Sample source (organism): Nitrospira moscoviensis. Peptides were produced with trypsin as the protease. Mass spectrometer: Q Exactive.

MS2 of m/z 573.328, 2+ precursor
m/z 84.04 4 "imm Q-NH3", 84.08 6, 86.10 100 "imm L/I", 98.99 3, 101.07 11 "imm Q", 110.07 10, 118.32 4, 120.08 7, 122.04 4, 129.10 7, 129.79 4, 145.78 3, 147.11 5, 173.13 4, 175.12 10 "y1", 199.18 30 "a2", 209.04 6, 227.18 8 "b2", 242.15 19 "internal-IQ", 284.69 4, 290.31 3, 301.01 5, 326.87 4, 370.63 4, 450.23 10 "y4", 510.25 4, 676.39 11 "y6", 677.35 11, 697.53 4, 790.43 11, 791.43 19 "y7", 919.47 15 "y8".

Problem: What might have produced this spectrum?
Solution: IIQDLLSSTR
Confidence in the match: 0.99

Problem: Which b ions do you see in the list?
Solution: b2.

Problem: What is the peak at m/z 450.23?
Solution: For m/z 450.23, the assignment is y4: the last 4 residues (SSTR), charge 1+.

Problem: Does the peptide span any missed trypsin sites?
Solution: No missed sites.